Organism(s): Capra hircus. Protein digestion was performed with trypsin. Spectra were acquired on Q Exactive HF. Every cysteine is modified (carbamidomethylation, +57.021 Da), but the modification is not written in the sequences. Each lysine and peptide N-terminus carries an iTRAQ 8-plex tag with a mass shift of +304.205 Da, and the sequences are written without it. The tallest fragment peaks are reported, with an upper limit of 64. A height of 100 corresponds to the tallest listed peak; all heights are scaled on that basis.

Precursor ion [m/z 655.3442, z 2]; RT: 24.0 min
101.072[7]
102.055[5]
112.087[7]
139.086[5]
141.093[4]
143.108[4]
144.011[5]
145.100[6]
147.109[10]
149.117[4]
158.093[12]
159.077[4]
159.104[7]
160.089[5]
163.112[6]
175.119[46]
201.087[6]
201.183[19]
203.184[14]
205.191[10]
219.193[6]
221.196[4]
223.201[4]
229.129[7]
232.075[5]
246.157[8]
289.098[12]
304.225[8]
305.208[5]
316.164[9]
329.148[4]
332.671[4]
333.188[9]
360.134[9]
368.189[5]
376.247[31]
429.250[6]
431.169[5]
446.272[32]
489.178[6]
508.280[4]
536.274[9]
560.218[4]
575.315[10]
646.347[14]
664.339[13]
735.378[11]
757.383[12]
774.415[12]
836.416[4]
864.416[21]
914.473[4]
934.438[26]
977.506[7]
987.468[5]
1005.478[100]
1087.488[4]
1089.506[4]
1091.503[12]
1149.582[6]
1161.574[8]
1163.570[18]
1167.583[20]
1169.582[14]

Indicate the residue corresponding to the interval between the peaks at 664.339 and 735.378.
gap=71.039; residue=alanine (A); residue mass=71.037

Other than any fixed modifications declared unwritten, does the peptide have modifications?
No reportable modification.

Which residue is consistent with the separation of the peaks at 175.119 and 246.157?
The separation is 71.038, consistent with alanine (A) at residue mass 71.037.

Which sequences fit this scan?
ACQAELSAR - 0.99

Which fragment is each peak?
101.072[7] [imm(Q)]
102.055[5] [imm(E)]
112.087[7] [imm(R-NH3)]
139.086[5] [unknown]
141.093[4] [unknown]
143.108[4] [unknown]
144.011[5] [unknown]
145.100[6] [unknown]
147.109[10] [unknown]
149.117[4] [unknown]
158.093[12] [y1-NH3]
159.077[4] [internal-SA]
159.104[7] [unknown]
160.089[5] [unknown]
163.112[6] [unknown]
175.119[46] [y1]
201.087[6] [internal-AE]
201.183[19] [unknown]
203.184[14] [unknown]
205.191[10] [unknown]
219.193[6] [unknown]
221.196[4] [unknown]
223.201[4] [unknown]
229.129[7] [y2-NH3]
232.075[5] [unknown]
246.157[8] [y2]
289.098[12] [internal-CQ]
304.225[8] [unknown]
305.208[5] [unknown]
316.164[9] [y3-NH3]
329.148[4] [internal-QAE]
332.671[4] [unknown]
333.188[9] [y3]
360.134[9] [internal-CQA]
368.189[5] [unknown]
376.247[31] [b1]
429.250[6] [y4-NH3]
431.169[5] [unknown]
446.272[32] [y4]
489.178[6] [internal-CQAE]
508.280[4] [a2]
536.274[9] [b2]
560.218[4] [unknown]
575.315[10] [y5]
646.347[14] [y6]
664.339[13] [b3]
735.378[11] [b4]
757.383[12] [y7-NH3]
774.415[12] [y7]
836.416[4] [unknown]
864.416[21] [b5]
914.473[4] [unknown]
934.438[26] [y8]
977.506[7] [b6]
987.468[5] [unknown]
1005.478[100] [unknown]
1087.488[4] [unknown]
1089.506[4] [unknown]
1091.503[12] [unknown]
1149.582[6] [unknown]
1161.574[8] [unknown]
1163.570[18] [unknown]
1167.583[20] [unknown]
1169.582[14] [unknown]

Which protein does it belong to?
Ankyrin repeat and sterile alpha motif domain containing 3 (ANKS3, A0A452EY94), residues 575 to 583.